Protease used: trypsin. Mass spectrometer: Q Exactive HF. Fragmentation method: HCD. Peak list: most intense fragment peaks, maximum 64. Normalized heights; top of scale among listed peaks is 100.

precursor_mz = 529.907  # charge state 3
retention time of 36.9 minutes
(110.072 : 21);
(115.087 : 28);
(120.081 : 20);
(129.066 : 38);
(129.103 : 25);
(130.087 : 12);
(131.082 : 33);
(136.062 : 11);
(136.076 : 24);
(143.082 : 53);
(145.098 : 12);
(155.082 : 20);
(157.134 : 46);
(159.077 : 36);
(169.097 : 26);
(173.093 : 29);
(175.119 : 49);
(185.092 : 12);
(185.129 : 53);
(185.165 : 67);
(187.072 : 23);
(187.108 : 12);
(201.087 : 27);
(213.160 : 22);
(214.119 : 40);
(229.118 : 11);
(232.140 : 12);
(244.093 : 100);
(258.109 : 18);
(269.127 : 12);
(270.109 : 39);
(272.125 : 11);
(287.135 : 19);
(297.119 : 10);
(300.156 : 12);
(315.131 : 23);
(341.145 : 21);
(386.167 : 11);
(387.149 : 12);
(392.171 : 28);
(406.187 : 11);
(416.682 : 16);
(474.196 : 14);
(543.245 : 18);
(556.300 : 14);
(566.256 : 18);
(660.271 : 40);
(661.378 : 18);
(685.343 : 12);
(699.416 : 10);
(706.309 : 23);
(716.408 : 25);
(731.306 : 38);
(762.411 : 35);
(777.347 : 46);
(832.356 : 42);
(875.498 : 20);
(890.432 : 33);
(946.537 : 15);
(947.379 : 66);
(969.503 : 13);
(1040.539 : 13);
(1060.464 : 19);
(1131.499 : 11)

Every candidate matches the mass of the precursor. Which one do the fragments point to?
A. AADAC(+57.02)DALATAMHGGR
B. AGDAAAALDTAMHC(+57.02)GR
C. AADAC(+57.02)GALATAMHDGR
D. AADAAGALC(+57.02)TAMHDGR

B, peptide AGDAAAALDTAMHC(+57.02)GR. Matched b and y ions per candidate: 4 for A, 16 for B, 4 for C and 9 for D.

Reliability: confident, 99%
What each peak is: 110.072 = immonium H, 129.066 = b2, 175.119 = y1, 214.119 = int(AAA), 232.140 = y2, 244.093 = b3, 258.109 = int(DAA), 287.135 = a4, 297.119 = b4-H2O, 300.156 = int(ALD), 315.131 = b4, 386.167 = b5, 392.171 = y3, 416.682 = y7++, 474.196 = y8++, 566.256 = y10++, 660.271 = y5, 731.306 = y6, 832.356 = y7, 947.379 = y8, 1060.464 = y9, 1131.499 = y10
Further peaks fit a co-eluting peptide: VIAEADVIAYHC(+57.02)AR/3 at m/z 529.94, with 213.160 = b2, 406.187 = y3, 543.245 = y4, 706.309 = y5, 777.347 = y6, 890.432 = y7